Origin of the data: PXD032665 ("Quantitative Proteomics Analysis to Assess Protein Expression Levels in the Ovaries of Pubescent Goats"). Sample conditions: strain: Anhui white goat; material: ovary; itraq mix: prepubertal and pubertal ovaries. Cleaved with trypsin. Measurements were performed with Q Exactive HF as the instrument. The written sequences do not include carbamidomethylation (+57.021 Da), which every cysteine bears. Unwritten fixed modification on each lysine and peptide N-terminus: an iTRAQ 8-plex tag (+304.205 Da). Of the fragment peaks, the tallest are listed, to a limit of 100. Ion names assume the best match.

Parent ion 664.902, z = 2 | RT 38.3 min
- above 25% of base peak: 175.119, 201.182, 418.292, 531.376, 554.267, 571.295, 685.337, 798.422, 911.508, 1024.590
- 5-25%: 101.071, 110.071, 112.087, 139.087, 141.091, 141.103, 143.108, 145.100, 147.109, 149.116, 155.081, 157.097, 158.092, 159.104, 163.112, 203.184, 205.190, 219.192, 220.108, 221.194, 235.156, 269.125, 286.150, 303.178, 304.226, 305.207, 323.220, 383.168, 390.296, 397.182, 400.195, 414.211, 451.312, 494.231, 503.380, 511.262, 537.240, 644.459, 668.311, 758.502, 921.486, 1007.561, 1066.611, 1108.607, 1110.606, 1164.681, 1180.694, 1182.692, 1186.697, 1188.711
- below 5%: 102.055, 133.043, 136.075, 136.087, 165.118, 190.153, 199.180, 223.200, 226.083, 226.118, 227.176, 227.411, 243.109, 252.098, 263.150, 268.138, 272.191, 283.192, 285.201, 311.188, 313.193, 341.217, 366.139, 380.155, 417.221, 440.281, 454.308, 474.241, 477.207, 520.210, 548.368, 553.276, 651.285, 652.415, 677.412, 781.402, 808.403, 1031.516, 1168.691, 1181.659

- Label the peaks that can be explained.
  101.071 is imm(Q), 112.087 is imm(R-NH3), 155.081 is PG internal, 158.092 is y1-NH3, 175.119 is y1, 199.180 is LL-CO internal, 227.176 is LL internal, 243.109 is NQ internal, 269.125 is NPG internal, 286.150 is y5(2+), 303.178 is y2, 341.217 is LLN internal, 383.168 is NPGN internal, 390.296 is a1, 397.182 is PGNQ internal, 400.195 is y3-NH3, 417.221 is y3, 418.292 is b1, 474.241 is y4, 503.380 is a2, 531.376 is b2, 554.267 is y5-NH3, 571.295 is y5, 644.459 is b3, 668.311 is y6-NH3, 685.337 is y6, 758.502 is b4, 781.402 is y7-NH3, 798.422 is y7, 911.508 is y8

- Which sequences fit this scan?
  LLLNPGNQR
How sure: confident, 99%